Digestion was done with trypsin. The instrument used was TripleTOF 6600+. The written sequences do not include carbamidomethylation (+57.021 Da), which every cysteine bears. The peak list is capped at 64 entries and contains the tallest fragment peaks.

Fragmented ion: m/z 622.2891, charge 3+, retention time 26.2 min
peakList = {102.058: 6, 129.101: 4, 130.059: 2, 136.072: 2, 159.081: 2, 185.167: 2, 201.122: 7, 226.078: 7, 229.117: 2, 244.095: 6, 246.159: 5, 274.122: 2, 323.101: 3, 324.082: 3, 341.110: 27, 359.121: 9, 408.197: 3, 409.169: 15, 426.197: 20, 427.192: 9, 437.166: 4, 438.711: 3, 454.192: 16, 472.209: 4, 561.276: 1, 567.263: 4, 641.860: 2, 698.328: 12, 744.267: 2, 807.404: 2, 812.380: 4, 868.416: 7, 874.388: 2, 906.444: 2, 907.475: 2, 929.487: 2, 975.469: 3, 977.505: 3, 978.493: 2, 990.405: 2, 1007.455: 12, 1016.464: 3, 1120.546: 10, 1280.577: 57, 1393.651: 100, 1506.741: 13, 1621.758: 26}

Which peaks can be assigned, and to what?
246.159 (y(2) +AR) | 438.711 (y(7)^2) | 1007.455 (y(8) +M) | 1120.546 (y(9) +L) | 1280.577 (y(10) +C) | 1393.651 (y(11) +L) | 1506.741 (y(12) +I) | 1621.758 (y(13) +D) | 868.416 (y(14)^2 +N) | 244.095 (b(2) +EN) | 359.121 (b(3) +D) | 472.209 (b(4) +I) | 226.078 (b(2)-18) | 341.110 (b(3)-18) | 454.192 (b(4)-18) | 201.122 (int. DI-28) | 229.117 (int. DI) | 274.122 (int. LC)

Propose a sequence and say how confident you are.
1) ENDILCLMESEREAR - confident, 99%

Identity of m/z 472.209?
Assignment for m/z 472.209: b(4), i.e. the first 4 residues (ENDI), charge 1+.

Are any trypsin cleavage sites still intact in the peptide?
1, after R12.